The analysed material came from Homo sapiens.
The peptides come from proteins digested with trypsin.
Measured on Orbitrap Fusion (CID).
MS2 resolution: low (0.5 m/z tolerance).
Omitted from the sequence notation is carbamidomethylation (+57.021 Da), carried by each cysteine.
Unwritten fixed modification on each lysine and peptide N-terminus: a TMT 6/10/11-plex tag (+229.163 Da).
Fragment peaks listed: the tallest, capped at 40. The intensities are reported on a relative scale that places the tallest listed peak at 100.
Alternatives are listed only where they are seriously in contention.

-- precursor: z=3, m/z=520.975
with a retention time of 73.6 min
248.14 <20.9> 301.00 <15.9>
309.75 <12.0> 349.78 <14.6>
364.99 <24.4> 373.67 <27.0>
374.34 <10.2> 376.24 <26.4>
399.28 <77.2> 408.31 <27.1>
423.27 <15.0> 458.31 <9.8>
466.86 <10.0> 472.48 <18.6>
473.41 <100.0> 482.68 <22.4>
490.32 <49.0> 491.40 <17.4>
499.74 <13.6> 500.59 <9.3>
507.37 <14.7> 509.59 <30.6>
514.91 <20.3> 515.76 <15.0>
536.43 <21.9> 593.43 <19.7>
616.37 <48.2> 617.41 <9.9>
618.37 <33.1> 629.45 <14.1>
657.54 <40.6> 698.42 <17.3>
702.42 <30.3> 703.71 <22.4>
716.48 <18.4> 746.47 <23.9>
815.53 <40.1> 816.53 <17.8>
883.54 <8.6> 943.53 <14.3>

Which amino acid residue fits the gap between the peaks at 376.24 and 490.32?
The step is 114.08; asparagine (N) has residue mass 114.04 and matches it.

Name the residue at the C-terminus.
That is lysine (K).

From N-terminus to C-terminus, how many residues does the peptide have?
Length: 10 residues.

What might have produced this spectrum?
ASQLSVQQNK (0.99)

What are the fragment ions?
{"376.24": "y1", "490.32": "y2", "618.37": "y3", "309.75": "y3^2", "746.47": "y4", "423.27": "y5^2", "466.86": "y6^2", "629.45": "b4", "716.48": "b5", "815.53": "b6", "408.31": "b6^2", "943.53": "b7", "472.48": "b7^2", "536.43": "b8^2", "593.43": "b9^2", "698.42": "b5-18", "349.78": "b5-18^2", "399.28": "b6-18^2", "491.40": "y2+i", "816.53": "b6+i"}

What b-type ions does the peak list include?
b4, b5, b6, b7, b8 and b9.